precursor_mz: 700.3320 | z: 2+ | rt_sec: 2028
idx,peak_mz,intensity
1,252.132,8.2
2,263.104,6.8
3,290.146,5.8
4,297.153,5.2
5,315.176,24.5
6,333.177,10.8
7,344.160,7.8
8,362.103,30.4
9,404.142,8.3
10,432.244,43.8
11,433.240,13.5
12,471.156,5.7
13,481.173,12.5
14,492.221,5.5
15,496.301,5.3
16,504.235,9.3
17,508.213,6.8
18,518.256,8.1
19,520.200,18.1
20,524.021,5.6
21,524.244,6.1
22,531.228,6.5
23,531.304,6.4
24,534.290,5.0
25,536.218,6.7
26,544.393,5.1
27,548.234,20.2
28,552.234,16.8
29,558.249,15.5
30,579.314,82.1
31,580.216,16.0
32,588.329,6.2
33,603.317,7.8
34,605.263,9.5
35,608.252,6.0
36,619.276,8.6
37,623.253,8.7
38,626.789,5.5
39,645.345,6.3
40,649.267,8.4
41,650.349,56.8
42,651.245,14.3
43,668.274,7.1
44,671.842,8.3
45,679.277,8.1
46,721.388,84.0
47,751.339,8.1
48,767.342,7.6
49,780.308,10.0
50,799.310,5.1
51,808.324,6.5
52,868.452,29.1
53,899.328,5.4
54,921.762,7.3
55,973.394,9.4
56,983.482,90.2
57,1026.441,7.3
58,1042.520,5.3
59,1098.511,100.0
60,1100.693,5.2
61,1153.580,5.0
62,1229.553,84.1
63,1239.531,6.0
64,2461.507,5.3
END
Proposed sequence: AVMDDFAAFVE[Carbamidomethyl]K, 0.65; else AVMDDFAAFVEK[Carbamidomethyl], 0.10; else something unlisted, 0.25
Measured neutral mass: 1398.649 Da
Fragment assignments (first sequence):
* 1098.511 = y9
* 983.482 = y8
* 1229.553 = y10
* 721.388 = y6
* 579.314 = y4
* 650.349 = y5
* 432.244 = y3
* 362.103 = int(MDD)
* 868.452 = y7
* 333.177 = y2
* 679.277 = b6
* 263.104 = int(DF)

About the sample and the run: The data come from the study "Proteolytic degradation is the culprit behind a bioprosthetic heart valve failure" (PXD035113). Sample source (organism): Homo sapiens. Proteolysis was carried out with trypsin. The instrument used was maXis.